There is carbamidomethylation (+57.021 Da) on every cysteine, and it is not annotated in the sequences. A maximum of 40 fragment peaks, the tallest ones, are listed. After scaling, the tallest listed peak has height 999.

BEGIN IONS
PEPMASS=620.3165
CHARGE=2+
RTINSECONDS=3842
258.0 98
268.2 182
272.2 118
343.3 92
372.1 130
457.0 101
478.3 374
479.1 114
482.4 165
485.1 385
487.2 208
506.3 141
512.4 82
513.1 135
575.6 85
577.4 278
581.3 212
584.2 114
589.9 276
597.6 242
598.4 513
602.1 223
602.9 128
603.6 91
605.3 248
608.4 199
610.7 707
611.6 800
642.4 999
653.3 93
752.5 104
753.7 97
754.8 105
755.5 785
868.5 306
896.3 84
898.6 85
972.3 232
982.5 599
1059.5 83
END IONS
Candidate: AWNLICDVSR[Label:13C(6)]
Conf.: almost certain, 99%
Modifications: a heavy SILAC label on R10
Theoretical neutral mass: 1238.6173 Da
Mass error: +0.9 ppm
Bonds covered: 7 of 9
From protein: Arginine--tRNA ligase, cytoplasmic (Rars1, Q9D0I9)
Order not shown by the fragments: A1-W2, D7-V8
Identified fragments: 268.2 y2, 482.4 y4, 642.4 y5, 755.5 y6, 868.5 y7, 982.5 y8, 258.0 b2, 372.1 b3, 485.1 b4, 598.4 b5, 972.3 b8, 1059.5 b9, 581.3 b5-17, 611.6 parent-18^2

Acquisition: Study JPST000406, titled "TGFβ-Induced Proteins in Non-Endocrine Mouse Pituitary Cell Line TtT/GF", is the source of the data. Sample from Mus musculus. The sample: strain: TtT/GF; material: cultured cells; silac mix: vehicle (light) and TGFβ (heavy); fraction: fraction 13. Protease used: trypsin. Mass spectrometer: LTQ Orbitrap. Fragments were measured at unit resolution, so match them within 0.5 m/z.